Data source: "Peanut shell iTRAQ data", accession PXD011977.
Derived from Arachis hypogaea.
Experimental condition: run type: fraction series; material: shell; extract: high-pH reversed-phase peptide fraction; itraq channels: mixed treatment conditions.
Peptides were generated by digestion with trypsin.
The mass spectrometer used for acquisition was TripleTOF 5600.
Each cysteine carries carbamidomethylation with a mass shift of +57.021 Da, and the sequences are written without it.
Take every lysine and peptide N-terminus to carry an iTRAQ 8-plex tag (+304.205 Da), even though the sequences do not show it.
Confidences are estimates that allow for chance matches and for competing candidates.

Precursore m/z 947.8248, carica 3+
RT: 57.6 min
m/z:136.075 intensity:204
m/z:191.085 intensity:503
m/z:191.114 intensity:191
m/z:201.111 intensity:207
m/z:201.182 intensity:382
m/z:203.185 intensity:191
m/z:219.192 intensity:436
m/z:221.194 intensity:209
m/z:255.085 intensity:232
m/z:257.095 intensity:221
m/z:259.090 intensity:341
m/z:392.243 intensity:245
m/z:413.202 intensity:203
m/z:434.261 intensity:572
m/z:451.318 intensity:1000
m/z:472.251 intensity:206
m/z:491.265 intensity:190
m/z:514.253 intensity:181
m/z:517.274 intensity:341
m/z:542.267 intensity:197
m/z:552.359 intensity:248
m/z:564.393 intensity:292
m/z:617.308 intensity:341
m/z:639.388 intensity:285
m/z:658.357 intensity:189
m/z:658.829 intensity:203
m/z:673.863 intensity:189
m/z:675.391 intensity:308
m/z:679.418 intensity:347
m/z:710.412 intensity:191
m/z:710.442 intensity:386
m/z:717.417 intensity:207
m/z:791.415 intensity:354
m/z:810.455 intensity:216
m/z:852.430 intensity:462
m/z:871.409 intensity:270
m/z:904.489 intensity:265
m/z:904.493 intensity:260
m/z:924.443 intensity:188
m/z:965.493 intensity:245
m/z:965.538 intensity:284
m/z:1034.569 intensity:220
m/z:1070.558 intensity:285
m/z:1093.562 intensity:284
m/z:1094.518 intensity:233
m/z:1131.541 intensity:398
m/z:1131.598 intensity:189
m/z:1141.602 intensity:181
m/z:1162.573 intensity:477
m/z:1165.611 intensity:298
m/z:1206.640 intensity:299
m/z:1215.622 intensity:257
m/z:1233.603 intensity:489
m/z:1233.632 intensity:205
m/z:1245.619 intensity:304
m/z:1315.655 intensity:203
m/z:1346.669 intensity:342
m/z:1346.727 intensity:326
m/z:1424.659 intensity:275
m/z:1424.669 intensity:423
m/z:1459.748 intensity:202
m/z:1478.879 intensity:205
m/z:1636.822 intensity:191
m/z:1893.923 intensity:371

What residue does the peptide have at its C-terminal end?
Lysine, symbol K.

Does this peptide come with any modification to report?
No modification to report.

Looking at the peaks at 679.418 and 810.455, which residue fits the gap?
That is a gap of 131.037, so it matches methionine (M) (residue mass 131.040).

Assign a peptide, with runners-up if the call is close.
SGLDNLEEALLLQAEMMDLK (90%)

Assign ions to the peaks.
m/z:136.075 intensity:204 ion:?
m/z:191.085 intensity:503 ion:?
m/z:191.114 intensity:191 ion:?
m/z:201.111 intensity:207 ion:?
m/z:201.182 intensity:382 ion:?
m/z:203.185 intensity:191 ion:?
m/z:219.192 intensity:436 ion:?
m/z:221.194 intensity:209 ion:?
m/z:255.085 intensity:232 ion:?
m/z:257.095 intensity:221 ion:?
m/z:259.090 intensity:341 ion:?
m/z:392.243 intensity:245 ion:b1
m/z:413.202 intensity:203 ion:?
m/z:434.261 intensity:572 ion:?
m/z:451.318 intensity:1000 ion:y1
m/z:472.251 intensity:206 ion:?
m/z:491.265 intensity:190 ion:?
m/z:514.253 intensity:181 ion:?
m/z:517.274 intensity:341 ion:?
m/z:542.267 intensity:197 ion:?
m/z:552.359 intensity:248 ion:?
m/z:564.393 intensity:292 ion:y2
m/z:617.308 intensity:341 ion:?
m/z:639.388 intensity:285 ion:?
m/z:658.357 intensity:189 ion:?
m/z:658.829 intensity:203 ion:?
m/z:673.863 intensity:189 ion:?
m/z:675.391 intensity:308 ion:?
m/z:679.418 intensity:347 ion:y3
m/z:710.412 intensity:191 ion:?
m/z:710.442 intensity:386 ion:?
m/z:717.417 intensity:207 ion:?
m/z:791.415 intensity:354 ion:b5
m/z:810.455 intensity:216 ion:y4
m/z:852.430 intensity:462 ion:?
m/z:871.409 intensity:270 ion:?
m/z:904.489 intensity:265 ion:?
m/z:904.493 intensity:260 ion:b6
m/z:924.443 intensity:188 ion:?
m/z:965.493 intensity:245 ion:?
m/z:965.538 intensity:284 ion:?
m/z:1034.569 intensity:220 ion:?
m/z:1070.558 intensity:285 ion:y6
m/z:1093.562 intensity:284 ion:?
m/z:1094.518 intensity:233 ion:?
m/z:1131.541 intensity:398 ion:?
m/z:1131.598 intensity:189 ion:y17-H2O^2
m/z:1141.602 intensity:181 ion:y7
m/z:1162.573 intensity:477 ion:b8
m/z:1165.611 intensity:298 ion:?
m/z:1206.640 intensity:299 ion:?
m/z:1215.622 intensity:257 ion:b9-H2O
m/z:1233.603 intensity:489 ion:?
m/z:1233.632 intensity:205 ion:b9
m/z:1245.619 intensity:304 ion:?
m/z:1315.655 intensity:203 ion:?
m/z:1346.669 intensity:342 ion:?
m/z:1346.727 intensity:326 ion:b10
m/z:1424.659 intensity:275 ion:?
m/z:1424.669 intensity:423 ion:?
m/z:1459.748 intensity:202 ion:?
m/z:1478.879 intensity:205 ion:?
m/z:1636.822 intensity:191 ion:?
m/z:1893.923 intensity:371 ion:?

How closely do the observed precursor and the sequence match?
Against the calculated m/z of 947.8448, the error is -21.1 ppm.

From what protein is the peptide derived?
Translation initiation factor IF-2, mitochondrial (Ahy_B10g101780, A0A444X0H2), residues 392 to 411 (not unique: other genes encoding it, 1).

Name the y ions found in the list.
y1, y2, y3, y4, y6 and y7.